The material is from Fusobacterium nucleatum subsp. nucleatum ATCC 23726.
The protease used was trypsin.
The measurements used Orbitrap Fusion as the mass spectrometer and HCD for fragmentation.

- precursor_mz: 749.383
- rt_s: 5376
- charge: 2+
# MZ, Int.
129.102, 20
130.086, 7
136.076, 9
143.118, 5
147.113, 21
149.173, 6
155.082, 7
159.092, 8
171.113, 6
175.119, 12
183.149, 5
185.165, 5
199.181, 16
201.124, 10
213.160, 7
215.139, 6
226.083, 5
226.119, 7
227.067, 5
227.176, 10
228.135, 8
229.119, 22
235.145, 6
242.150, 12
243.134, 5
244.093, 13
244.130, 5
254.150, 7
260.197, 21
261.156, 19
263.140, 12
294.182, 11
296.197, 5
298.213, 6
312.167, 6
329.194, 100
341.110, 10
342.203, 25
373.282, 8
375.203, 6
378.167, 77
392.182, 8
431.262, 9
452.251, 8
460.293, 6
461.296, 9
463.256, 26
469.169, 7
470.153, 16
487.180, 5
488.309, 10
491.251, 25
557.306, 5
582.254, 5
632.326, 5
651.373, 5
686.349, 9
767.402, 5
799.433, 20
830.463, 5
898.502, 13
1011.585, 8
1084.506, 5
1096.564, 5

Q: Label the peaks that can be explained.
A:
  329.194 y3
  342.203 int ELV
  799.433 y7
  470.153 b4-NH3
  898.502 y8
  244.093 b2
  175.119 y1
  341.110 b3-NH3
  686.349 y6
  1011.585 y9
  469.169 b4-H2O
  312.167 y3-NH3
  487.180 b4
  226.083 b2-H2O
  582.254 b5-H2O
  227.067 b2-NH3
  557.306 y5

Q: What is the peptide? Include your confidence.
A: {"QDNELVIELDPGR": 0.99}

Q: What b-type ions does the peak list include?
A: b2 and b4.

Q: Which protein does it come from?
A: Ribosomal protein L11 methyltransferase (prmA, Q8R6G7), residues 138 to 150.

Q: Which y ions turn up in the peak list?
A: y1, y3, y5, y6, y7, y8 and y9.